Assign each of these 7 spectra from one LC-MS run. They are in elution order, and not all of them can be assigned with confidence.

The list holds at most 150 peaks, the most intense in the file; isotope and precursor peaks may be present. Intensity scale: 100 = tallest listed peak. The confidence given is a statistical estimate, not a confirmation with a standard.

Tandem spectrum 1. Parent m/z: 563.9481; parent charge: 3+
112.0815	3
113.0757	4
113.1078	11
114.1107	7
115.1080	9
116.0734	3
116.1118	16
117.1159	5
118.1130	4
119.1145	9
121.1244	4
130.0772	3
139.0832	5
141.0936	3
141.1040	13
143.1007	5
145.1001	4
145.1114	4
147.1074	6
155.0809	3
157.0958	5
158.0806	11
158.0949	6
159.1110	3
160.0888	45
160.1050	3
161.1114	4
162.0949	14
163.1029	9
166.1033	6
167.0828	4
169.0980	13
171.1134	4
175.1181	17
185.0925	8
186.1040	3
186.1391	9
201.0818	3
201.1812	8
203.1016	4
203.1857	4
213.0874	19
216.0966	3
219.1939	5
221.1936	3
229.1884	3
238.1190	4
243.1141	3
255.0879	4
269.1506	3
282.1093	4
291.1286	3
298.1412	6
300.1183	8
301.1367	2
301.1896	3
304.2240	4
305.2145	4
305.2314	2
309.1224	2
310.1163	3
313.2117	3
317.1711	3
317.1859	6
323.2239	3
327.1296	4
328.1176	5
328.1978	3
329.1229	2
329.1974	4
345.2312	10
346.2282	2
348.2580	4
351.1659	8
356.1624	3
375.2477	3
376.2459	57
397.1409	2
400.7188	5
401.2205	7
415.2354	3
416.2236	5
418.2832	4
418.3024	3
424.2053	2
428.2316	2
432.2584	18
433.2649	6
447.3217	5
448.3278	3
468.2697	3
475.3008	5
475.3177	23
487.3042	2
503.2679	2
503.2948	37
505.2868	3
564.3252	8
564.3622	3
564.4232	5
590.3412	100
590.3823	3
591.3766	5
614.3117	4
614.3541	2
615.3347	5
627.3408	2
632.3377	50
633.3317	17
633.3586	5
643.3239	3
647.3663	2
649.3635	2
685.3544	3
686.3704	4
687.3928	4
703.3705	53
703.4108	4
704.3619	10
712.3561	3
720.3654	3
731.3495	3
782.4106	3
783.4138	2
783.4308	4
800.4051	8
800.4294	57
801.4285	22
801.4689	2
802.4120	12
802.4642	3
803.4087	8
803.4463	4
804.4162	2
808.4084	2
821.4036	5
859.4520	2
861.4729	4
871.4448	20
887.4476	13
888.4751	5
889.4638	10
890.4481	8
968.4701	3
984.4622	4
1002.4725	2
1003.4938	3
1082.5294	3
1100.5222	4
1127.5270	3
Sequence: no peptide assigned
Some peaks fit a peptide that may have been co-isolated: (+304.21)-AVDPDSPAEASGLR, 3+, precursor 563.63. Ions: 175.1181 is y1, 432.2584 is y4, 475.3177 is b2, 503.2948 is y5, 590.3412 is b3, 632.3377 is y6, 687.3928 is b4, 703.3705 is y7, 800.4294 is y8

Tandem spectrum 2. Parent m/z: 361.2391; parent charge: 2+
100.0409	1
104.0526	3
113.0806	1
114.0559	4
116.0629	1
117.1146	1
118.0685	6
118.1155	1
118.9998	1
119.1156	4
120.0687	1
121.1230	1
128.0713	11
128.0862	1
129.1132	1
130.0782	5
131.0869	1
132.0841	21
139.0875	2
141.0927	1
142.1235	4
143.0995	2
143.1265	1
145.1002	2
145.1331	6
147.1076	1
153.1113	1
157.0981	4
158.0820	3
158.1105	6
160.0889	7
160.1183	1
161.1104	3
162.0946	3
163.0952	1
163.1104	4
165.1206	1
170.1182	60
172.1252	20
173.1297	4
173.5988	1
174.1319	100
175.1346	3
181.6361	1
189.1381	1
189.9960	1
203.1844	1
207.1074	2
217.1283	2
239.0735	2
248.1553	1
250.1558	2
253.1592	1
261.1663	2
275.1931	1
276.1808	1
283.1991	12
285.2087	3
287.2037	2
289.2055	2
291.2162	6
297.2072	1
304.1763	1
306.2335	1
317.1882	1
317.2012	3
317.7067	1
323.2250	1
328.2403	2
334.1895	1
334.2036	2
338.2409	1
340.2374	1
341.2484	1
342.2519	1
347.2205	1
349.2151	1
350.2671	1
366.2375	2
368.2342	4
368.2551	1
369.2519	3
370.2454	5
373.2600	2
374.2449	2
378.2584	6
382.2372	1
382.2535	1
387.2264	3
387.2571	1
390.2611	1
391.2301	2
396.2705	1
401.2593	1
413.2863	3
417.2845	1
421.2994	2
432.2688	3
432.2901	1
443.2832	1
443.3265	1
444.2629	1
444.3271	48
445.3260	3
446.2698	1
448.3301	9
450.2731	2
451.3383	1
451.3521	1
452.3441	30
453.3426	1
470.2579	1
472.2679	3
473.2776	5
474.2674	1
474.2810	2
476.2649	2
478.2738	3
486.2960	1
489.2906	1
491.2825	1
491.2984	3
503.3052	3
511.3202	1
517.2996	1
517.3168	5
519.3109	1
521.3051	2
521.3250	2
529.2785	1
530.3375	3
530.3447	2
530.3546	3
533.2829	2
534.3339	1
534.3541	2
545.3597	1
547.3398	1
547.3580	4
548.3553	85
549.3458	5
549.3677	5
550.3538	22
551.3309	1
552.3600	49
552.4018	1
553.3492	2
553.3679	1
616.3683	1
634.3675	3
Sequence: no reliable match

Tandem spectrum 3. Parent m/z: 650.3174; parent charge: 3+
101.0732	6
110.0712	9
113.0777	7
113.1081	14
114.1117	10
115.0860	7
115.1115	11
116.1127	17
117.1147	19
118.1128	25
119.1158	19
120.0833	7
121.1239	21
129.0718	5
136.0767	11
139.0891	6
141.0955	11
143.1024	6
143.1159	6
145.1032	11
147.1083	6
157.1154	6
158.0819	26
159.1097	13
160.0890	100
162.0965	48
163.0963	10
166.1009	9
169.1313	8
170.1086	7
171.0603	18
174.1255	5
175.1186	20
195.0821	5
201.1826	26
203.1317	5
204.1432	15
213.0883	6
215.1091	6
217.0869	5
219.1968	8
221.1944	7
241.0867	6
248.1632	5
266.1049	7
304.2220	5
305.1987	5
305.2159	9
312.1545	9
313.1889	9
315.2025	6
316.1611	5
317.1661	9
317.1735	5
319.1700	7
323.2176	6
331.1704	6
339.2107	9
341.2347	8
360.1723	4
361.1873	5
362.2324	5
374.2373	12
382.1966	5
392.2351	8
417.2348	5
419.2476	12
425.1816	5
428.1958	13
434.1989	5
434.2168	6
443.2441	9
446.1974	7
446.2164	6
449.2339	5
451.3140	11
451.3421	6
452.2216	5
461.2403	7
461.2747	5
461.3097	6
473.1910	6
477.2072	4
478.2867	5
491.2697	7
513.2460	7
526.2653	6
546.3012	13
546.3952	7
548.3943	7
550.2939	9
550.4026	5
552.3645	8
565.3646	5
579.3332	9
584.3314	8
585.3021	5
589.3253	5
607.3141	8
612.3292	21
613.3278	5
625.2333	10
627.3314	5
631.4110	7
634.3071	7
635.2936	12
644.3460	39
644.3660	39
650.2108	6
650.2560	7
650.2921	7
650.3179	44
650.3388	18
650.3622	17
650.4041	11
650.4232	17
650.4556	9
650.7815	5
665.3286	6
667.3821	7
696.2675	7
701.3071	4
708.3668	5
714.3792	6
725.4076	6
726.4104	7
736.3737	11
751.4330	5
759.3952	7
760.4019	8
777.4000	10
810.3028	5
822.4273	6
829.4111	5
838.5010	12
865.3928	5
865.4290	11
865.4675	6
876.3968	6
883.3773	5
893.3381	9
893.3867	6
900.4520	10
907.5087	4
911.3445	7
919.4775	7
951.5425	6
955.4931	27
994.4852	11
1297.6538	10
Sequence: (+304.21)-SSQEEEPVDPQLMR [weak, 40%]
Fragment matches: 113.1081 is reporter, 114.1117 is reporter, 115.1115 is reporter, 116.1127 is reporter, 117.1147 is reporter, 118.1128 is reporter, 119.1158 is reporter, 175.1186 is y1, 419.2476 is y3, 579.3332 is a3, 589.3253 is b3-H2O, 627.3314 is y5-NH3, 644.3460 is y5, 736.3737 is b4, 759.3952 is y6, 865.4290 is b5, 955.4931 is y8

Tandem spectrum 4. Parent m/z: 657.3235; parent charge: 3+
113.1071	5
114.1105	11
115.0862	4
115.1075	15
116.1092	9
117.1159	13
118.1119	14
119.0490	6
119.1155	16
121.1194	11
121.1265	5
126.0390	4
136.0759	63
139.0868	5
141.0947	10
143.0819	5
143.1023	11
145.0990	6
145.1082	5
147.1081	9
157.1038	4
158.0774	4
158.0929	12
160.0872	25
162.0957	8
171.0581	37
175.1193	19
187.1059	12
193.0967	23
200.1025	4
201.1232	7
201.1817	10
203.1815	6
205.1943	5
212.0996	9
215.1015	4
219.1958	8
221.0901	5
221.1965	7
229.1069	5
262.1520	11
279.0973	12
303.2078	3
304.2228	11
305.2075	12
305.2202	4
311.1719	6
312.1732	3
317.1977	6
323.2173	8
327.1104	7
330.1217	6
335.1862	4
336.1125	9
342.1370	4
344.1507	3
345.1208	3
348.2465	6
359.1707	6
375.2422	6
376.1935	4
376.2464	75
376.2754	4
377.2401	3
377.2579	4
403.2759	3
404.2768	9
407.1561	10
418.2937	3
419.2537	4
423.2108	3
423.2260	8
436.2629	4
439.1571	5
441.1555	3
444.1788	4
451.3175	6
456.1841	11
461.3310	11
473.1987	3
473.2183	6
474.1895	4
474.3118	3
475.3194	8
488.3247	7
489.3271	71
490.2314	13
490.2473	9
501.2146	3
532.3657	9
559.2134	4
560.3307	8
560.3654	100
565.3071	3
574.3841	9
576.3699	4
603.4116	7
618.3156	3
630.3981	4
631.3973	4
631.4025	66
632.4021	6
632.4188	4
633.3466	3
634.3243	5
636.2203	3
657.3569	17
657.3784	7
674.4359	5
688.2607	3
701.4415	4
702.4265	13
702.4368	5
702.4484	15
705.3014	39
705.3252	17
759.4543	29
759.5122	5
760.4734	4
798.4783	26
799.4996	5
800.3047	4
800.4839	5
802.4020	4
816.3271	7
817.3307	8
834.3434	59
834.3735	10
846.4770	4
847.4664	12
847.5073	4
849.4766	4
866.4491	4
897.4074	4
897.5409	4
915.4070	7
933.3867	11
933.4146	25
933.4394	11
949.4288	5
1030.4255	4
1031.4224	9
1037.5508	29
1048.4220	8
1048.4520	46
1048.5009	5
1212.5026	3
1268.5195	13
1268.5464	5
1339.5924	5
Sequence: no reliable match

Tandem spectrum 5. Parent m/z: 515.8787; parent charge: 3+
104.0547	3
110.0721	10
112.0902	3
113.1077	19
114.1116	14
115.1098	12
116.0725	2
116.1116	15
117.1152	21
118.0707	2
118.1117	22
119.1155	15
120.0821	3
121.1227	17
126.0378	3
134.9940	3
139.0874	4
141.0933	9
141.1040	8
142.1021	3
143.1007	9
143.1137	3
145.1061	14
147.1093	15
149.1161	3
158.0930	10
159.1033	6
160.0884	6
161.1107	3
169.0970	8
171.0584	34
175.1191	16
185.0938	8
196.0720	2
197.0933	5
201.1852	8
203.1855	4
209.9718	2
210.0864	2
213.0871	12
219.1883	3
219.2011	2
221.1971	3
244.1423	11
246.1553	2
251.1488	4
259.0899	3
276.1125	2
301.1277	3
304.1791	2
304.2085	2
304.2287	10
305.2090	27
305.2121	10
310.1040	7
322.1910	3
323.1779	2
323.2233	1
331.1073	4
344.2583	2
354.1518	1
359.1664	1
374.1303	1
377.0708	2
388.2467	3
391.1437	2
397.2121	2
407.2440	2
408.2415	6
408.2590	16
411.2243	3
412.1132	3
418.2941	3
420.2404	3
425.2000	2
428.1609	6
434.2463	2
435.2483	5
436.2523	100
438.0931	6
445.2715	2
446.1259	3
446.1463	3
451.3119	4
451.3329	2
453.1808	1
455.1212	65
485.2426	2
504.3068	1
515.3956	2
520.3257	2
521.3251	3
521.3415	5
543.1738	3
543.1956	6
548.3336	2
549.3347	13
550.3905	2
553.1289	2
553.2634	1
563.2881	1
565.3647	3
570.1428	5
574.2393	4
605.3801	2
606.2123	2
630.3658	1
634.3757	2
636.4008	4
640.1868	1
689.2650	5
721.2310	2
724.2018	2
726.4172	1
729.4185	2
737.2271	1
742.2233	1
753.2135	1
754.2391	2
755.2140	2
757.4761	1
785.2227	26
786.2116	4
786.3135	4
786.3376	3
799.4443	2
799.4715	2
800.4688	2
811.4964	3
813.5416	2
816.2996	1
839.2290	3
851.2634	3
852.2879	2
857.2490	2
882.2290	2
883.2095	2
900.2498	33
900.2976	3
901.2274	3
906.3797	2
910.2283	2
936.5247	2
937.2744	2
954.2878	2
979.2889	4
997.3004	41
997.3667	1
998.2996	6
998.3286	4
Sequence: unidentified

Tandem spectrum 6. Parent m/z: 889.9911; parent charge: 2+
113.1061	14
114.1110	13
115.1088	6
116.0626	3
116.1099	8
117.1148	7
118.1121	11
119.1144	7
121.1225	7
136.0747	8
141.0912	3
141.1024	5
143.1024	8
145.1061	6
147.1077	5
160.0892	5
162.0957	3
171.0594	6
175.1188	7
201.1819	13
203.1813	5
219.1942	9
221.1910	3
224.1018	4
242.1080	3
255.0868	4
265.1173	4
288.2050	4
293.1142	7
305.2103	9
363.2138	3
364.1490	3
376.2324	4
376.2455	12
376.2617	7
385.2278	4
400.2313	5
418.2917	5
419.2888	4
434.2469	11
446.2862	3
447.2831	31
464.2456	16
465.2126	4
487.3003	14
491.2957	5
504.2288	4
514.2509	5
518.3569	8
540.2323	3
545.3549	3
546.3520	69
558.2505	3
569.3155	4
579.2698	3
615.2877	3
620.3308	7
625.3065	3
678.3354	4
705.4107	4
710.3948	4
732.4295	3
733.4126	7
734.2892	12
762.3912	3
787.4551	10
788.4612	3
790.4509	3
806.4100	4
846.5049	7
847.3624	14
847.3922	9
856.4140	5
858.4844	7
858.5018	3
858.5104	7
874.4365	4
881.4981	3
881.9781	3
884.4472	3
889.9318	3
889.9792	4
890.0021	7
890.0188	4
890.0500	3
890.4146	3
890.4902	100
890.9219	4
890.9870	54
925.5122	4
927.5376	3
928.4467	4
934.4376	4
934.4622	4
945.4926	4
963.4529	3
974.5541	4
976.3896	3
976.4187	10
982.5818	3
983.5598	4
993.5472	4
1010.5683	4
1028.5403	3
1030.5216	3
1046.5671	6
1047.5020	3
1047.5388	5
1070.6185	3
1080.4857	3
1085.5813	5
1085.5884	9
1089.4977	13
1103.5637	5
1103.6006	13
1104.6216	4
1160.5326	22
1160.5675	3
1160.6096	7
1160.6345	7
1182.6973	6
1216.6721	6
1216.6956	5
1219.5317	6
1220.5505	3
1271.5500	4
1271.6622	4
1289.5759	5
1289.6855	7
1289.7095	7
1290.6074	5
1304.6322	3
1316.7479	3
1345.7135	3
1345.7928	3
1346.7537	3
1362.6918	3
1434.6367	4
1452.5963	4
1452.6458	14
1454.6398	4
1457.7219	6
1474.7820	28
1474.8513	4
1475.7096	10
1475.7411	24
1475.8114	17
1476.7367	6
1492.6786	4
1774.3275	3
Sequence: (+304.21)-WELLQQVNTSTR [weak, 60%]
Fragment matches: 113.1061 is reporter, 114.1110 is reporter, 115.1088 is reporter, 116.1099 is reporter, 117.1148 is reporter, 118.1121 is reporter, 119.1144 is reporter, 121.1225 is reporter, 175.1188 is y1, 305.2103 is cleaved tag, 464.2456 is y4, 491.2957 is b1, 620.3308 is b2, 705.4107 is a3, 733.4126 is b3, 846.5049 is b4, 974.5541 is b5, 1028.5403 is y9-H2O, 1046.5671 is y9, 1085.5884 is b6-NH3, 1271.6622 is y11-NH3

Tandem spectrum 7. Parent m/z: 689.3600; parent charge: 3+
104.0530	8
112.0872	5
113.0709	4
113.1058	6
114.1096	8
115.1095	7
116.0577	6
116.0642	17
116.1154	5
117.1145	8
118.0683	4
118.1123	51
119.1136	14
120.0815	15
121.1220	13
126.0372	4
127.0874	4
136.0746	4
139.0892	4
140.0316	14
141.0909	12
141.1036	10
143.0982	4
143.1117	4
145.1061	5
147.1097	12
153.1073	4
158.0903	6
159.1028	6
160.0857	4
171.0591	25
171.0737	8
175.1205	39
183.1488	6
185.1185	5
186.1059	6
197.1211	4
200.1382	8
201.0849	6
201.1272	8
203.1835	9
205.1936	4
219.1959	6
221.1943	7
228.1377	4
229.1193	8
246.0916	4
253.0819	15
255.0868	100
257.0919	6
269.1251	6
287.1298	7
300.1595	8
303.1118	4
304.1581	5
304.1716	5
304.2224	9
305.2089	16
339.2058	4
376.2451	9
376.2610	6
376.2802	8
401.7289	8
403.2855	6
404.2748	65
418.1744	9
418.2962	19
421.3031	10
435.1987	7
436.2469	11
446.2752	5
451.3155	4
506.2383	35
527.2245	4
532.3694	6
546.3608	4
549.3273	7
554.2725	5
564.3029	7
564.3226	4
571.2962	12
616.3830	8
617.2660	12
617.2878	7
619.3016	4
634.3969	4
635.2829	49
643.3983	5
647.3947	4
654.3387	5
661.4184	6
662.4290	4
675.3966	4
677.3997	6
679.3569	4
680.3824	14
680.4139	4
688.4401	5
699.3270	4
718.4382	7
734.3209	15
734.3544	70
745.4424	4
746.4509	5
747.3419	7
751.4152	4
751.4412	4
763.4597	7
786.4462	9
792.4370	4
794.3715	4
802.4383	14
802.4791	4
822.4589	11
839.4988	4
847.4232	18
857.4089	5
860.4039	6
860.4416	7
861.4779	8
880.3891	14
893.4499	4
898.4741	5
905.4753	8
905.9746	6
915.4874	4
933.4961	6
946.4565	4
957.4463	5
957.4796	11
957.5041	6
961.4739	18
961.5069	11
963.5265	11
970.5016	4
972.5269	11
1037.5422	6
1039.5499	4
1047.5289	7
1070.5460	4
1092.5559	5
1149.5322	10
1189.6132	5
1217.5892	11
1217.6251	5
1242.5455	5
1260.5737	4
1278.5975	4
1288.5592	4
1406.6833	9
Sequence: no confident match

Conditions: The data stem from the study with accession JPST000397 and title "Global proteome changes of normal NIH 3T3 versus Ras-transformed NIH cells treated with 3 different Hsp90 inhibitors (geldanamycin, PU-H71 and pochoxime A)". Sample organism: Mus musculus. Sample conditions: material: cultured fibroblast cells; time: 24 h treatment; medium: DMEM with 10% fetal bovine serum; mixed in run: normal NIH-3T3 and Ras-transformed NIH-3T3 cells treated with vehicle (DMSO), geldanamycin, PU-H71 or pochoxime A. Protein cleavage by trypsin. Analysis was carried out on TripleTOF 5600.